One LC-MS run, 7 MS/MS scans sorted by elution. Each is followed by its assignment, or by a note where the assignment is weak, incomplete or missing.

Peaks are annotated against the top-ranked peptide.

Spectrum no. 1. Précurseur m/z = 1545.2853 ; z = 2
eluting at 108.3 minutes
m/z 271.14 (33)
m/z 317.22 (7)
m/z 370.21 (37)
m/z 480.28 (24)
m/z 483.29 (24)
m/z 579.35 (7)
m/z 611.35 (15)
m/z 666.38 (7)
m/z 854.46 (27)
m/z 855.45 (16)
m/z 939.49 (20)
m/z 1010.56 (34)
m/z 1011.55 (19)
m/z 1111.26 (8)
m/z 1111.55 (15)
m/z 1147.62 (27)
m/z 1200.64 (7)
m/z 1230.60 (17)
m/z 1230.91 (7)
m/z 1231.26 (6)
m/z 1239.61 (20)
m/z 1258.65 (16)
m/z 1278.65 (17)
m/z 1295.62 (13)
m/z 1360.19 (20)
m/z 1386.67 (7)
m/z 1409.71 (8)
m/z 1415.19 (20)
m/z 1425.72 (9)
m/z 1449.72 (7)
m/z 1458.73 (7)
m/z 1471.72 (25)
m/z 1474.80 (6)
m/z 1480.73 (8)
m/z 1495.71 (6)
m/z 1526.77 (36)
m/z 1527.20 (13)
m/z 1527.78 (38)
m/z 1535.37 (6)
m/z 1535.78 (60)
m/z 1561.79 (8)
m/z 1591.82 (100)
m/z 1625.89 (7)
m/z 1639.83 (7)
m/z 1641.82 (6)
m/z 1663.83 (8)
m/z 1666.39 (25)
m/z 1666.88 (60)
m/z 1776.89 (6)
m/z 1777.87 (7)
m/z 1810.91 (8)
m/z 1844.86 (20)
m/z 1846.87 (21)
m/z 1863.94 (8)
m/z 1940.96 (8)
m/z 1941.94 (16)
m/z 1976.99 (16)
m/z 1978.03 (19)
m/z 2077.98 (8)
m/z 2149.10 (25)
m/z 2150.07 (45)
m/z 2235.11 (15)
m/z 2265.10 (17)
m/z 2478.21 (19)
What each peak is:
271.14 b3
317.22 y3
370.21 b4
480.28 y4
483.29 b5
579.35 y5
611.35 b6
666.38 y6
854.46 y8
939.49 b10
1010.56 y10
1111.55 b12
1147.62 y11
1230.60 y24-NH3²⁺
1278.65 y12
1295.62 b26-H2O²⁺
1425.72 y13
1526.77 y14
1527.78 y14+i
1535.78 precursor-NH3²⁺
1561.79 b16
1639.83 y15
1776.89 y16
1863.94 y17
1940.96 b19
1976.99 y18
2077.98 b20
2149.10 y20
Rank 1: AAQVLQGGVDGDLSHLTFMHGVSTSVYGLK at M+2
Match probability: 0.90
Close rivals: AAQVLQ(+0.98)GGVDGDLSHLTFMHGVSTSVYGLK at M+1 (0.05)
Explained intensity: 47%
Species: Nematostella vectensis
Measured neutral mass: 3088.556 Da (M+2 peak)

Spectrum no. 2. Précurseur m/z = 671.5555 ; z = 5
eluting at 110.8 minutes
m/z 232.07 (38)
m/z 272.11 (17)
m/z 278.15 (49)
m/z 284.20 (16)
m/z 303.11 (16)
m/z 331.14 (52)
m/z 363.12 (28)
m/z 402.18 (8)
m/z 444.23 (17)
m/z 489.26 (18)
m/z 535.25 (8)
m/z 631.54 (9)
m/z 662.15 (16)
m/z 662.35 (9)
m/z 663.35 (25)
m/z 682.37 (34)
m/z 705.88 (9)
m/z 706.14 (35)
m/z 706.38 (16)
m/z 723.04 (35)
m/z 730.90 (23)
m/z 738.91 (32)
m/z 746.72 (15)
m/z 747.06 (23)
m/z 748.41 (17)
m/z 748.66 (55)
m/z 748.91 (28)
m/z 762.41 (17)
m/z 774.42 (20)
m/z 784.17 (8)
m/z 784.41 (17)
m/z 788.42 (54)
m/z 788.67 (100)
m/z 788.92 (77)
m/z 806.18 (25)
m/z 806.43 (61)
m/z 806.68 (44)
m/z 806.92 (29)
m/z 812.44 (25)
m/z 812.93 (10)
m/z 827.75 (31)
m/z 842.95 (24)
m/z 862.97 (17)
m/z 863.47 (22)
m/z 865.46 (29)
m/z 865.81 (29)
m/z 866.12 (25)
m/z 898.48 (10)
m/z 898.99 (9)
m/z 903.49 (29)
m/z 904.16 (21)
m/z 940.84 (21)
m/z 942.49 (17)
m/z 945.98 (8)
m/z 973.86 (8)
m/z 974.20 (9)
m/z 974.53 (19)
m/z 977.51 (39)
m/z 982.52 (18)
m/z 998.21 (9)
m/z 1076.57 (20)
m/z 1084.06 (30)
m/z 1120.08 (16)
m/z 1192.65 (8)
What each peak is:
278.15 y2
284.20 internal AVL
303.11 internal AC(+57.02)A
331.14 internal C(+57.02)AV
363.12 b3
402.18 internal AC(+57.02)AV
444.23 internal C(+57.02)AVL
489.26 y8²⁺
535.25 y4
663.35 y5
723.04 y18³⁺
746.72 y19³⁺
747.06 y19³⁺+i
762.41 y6
774.42 y13²⁺
827.75 y21³⁺
842.95 y14²⁺
863.47 y7
865.46 y22³⁺
940.84 y24³⁺
977.51 y8
1076.57 y9
1084.06 y18²⁺
Rank 1: MAC(+57.02)AVLLLDKAPTFHHMQVLVNTVKQEMK at M+1
Match probability: 0.99
Explained intensity: 35%
Species: Nematostella vectensis
Measured neutral mass: 3352.741 Da (M+1 peak)

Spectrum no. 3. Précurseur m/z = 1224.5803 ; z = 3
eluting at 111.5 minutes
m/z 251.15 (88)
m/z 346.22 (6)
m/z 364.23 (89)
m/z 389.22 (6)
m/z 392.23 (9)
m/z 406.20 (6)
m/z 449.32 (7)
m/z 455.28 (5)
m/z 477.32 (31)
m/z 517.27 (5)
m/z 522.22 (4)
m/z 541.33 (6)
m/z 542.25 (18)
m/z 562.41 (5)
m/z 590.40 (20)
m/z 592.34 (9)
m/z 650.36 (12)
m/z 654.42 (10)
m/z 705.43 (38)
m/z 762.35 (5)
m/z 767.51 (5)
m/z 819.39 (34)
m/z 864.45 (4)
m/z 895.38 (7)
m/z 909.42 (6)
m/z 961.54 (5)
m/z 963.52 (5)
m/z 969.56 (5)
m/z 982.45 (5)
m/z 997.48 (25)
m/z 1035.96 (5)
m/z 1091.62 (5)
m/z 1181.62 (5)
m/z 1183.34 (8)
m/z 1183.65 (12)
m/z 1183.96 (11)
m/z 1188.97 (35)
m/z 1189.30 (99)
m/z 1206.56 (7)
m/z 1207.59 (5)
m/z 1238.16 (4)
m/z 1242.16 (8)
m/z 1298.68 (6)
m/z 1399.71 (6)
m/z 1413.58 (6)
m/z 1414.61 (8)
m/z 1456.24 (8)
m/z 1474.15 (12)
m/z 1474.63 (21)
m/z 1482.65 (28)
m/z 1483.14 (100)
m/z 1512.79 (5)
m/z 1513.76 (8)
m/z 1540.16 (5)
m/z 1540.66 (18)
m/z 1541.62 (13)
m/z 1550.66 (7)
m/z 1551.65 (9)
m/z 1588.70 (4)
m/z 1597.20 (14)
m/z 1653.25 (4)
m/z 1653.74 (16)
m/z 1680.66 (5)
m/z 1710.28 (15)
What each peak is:
251.15 b2
346.22 b3-H2O
364.23 b3
389.22 y3
449.32 a4
455.28 internal LLLD
477.32 b4
517.27 y4
562.41 a5
590.40 b5
705.43 b6
762.35 y6
864.45 b15²⁺
909.42 y7
1035.96 y16²⁺
1474.15 y24-H2O²⁺
1474.63 y24-NH3²⁺
1483.14 y24²⁺
1540.66 y25²⁺
1551.65 y12
1588.70 y26-NH3²⁺
1597.20 y26²⁺
1653.74 y27²⁺
1680.66 y13
1710.28 y28²⁺
Rank 1: LHLLLDPGSFVEYDKYVEHN(+0.98)C(+57.02)TEFNMQNQK at M+2
Match probability: 0.80
Close rivals: LHLLLDPGSFVEYDKYVEHNC(+57.02)TEFNMQNQK at M+3 (0.10)
Species: Nematostella vectensis
Measured neutral mass: 3670.719 Da (M+2 peak)

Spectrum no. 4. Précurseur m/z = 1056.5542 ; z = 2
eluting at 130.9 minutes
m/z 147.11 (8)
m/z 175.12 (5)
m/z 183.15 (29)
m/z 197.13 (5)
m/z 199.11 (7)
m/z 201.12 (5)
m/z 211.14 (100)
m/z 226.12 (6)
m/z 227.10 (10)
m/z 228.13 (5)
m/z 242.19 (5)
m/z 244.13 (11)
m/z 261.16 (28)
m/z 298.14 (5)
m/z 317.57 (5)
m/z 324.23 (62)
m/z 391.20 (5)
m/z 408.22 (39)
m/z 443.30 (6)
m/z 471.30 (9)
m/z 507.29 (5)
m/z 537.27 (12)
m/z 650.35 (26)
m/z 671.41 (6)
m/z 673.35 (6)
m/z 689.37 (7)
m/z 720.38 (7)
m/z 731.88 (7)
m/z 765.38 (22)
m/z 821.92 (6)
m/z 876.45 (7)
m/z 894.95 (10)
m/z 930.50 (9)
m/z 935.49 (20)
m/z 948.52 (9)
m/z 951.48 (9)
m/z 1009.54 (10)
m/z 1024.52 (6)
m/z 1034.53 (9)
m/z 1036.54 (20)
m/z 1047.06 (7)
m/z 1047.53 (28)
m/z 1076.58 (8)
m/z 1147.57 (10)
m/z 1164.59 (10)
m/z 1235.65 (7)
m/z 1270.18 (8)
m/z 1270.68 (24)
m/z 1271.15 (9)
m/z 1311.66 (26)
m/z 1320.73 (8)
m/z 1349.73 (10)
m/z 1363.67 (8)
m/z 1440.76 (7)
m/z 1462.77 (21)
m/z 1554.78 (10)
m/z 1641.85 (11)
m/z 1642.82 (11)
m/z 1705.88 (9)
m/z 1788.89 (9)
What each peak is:
147.11 y1
183.15 a2
211.14 b2
244.13 y2-NH3
261.16 y2
324.23 b3
391.20 y3-NH3
408.22 y3
443.30 a4
471.30 b4
537.27 y4
650.35 y5
673.35 b6
720.38 y12²⁺
731.88 b13²⁺
765.38 y6
894.95 y15²⁺
930.50 b8-H2O
935.49 y8
948.52 b8
951.48 y16²⁺
1036.54 y9
1076.58 b9
1147.57 y10-NH3
1164.59 y10
1311.66 y11
1462.77 b13
1554.78 y13
1788.89 y15
Rank 1: (+26.02)-LAIFSDKFQTGLDLEFNK
Match probability: 0.90
Explained intensity: 67%
Species: Nematostella vectensis
Measured neutral mass: 2111.094 Da

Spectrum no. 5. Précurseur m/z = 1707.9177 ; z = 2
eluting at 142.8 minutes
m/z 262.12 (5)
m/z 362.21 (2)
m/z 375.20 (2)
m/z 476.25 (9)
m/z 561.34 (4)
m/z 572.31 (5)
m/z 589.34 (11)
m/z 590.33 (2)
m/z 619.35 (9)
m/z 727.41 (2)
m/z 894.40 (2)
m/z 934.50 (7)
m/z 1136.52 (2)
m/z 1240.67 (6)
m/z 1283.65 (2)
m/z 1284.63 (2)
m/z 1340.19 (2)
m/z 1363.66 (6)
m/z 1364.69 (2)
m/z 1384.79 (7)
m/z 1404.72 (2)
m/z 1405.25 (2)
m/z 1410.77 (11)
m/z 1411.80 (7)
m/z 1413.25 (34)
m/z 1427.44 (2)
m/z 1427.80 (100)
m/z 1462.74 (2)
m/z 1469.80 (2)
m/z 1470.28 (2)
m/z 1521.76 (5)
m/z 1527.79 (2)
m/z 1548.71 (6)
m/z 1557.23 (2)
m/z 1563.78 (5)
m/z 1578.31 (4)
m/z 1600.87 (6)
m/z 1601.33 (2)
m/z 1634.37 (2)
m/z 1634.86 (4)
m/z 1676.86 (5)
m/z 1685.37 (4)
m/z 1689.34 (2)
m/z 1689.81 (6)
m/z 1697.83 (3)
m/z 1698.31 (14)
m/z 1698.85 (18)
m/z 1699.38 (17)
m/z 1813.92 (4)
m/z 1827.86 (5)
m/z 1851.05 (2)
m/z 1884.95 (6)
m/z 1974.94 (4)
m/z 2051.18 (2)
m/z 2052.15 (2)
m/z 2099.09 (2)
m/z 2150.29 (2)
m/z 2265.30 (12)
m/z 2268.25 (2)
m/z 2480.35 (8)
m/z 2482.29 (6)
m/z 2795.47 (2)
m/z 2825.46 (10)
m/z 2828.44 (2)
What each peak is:
362.21 b3
375.20 internal LFN
476.25 b4
561.34 a5
572.31 b5-NH3
589.34 b5
619.35 y5
894.40 y7
934.50 b8
1136.52 y9
1363.66 y11
1404.72 y24-H2O²⁺
1405.25 y24-NH3²⁺
1462.74 y12
1470.28 y25²⁺
1521.76 b26²⁺
1563.78 y13
1578.31 b27²⁺
1600.87 y27²⁺
1634.86 b28²⁺
1676.86 y14
1699.38 precursor-NH3²⁺
1813.92 y15
1884.95 y16
2052.15 b18
2099.09 y18
Rank 1: TLFNIPFTPK(+58.01)VTLAHLTVVQELC(+57.02)DMDLLK
Match probability: 0.40
Close rivals: none of these (0.60)
Measured neutral mass: 3413.821 Da

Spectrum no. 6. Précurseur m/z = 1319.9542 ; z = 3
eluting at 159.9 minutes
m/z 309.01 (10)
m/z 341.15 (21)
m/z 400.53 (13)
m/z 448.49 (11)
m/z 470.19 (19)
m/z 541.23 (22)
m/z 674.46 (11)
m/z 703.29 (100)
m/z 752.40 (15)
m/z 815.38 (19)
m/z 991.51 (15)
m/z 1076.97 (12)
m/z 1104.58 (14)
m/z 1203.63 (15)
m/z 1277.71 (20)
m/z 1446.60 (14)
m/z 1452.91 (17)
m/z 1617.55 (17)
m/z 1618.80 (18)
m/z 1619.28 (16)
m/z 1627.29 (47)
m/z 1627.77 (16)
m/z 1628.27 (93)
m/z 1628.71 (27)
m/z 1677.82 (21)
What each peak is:
341.15 internal PNE
470.19 internal PNEE
703.29 y7
991.51 b8
1104.58 b9
1203.63 b10
1446.60 y13
1627.29 b27²⁺
1628.71 y28²⁺
1677.82 b14
Rank 1: RIGFPEYQLVDDMIQC(+57.02)VNFLAEEEDKLPNEEASG at M+2
Match probability: 0.55
Close rivals: none of these (0.45)
Measured neutral mass: 3956.841 Da (M+2 peak)

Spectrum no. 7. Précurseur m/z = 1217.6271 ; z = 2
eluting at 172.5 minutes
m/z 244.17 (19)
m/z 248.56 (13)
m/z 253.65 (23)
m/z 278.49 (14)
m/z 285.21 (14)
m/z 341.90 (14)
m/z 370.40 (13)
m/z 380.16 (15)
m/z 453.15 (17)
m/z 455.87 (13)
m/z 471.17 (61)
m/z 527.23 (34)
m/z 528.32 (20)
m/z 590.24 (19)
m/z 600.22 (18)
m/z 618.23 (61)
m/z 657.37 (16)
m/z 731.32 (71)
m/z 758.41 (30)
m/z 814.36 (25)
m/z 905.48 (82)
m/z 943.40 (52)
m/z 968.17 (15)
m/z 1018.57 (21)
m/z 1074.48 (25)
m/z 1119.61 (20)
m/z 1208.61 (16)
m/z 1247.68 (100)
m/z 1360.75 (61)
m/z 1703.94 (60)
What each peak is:
244.17 y2
453.15 b4-H2O
471.17 b4
528.32 y4
590.24 a5
600.22 b5-H2O
618.23 b5
657.37 y5
731.32 b6
758.41 y6
814.36 b7-H2O
905.48 y7
943.40 b8-H2O
1018.57 y8
1119.61 y9
1208.61 precursor-H2O²⁺
1247.68 y10
1360.75 y11
1703.94 y14
Rank 1: (+27.99)-QGPC(+57.02)FLTELIQTIFTEQRPK
Match probability: 0.90
Explained intensity: 80%
Species: Nematostella vectensis
Measured neutral mass: 2433.240 Da

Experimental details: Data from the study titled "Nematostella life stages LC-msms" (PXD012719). The sample analysed here came from Nematostella vectensis. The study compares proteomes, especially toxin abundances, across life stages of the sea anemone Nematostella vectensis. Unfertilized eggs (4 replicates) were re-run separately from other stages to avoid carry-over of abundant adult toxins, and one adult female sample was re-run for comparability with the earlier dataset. The proteins had been digested by trypsin. Precursors were fragmented using HCD; instrument: Q Exactive.